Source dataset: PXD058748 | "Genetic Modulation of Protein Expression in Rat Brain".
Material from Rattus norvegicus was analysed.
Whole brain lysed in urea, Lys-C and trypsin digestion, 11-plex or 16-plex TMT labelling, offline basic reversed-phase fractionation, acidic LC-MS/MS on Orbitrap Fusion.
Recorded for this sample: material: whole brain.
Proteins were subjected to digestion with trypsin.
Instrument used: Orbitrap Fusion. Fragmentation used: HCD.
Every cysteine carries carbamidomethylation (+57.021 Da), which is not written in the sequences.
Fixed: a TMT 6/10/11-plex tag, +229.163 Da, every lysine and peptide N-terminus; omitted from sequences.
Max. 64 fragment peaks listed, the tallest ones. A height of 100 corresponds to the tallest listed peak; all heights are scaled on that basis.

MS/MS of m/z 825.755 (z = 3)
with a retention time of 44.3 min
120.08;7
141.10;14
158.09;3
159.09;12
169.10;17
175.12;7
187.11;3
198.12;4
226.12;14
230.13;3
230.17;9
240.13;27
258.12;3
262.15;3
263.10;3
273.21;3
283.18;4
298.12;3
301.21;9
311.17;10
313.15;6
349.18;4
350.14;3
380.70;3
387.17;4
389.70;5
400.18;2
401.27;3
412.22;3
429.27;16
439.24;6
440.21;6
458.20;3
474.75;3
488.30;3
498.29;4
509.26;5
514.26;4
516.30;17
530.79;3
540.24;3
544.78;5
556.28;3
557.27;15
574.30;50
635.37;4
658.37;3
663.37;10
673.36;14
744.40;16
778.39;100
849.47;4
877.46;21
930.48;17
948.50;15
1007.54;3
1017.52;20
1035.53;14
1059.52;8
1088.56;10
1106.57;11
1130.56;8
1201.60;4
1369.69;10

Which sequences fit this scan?
AQSFDVASAPAAAEWAVPQSSR
Reliability: 99%

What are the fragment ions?
120.08 is imm F, 141.10 is int AP-CO, 158.09 is y1-NH3, 159.09 is imm W, 169.10 is int AP, 175.12 is y1, 198.12 is int PQ-CO, 226.12 is int PQ, 230.13 is int WA-CO, 230.17 is cleaved tag, 240.13 is int APA, 258.12 is int WA, 262.15 is y2, 263.10 is int FD, 273.21 is a1, 301.21 is b1, 311.17 is int APAA, 313.15 is int PQS, 349.18 is y3, 350.14 is int SFD, 387.17 is int AEW, 400.18 is int PQSS, 401.27 is a2, 412.22 is int VPQS, 429.27 is b2, 440.21 is int PAAAE, 458.20 is int AAEW, 488.30 is a3, 498.29 is b3-H2O, 516.30 is b3, 556.28 is y5-H2O, 557.27 is y5-NH3, 574.30 is y5, 635.37 is a4, 663.37 is b4, 673.36 is y6, 744.40 is y7, 778.39 is b5, 849.47 is a6, 877.46 is b6, 930.48 is y8, 948.50 is b7, 1007.54 is a8, 1017.52 is b8-H2O, 1035.53 is b8, 1059.52 is y9, 1088.56 is b9-H2O, 1106.57 is b9, 1130.56 is y10, 1201.60 is y11, 1369.69 is y13

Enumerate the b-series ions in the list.
b1, b2, b3, b4, b5, b6, b7, b8 and b9.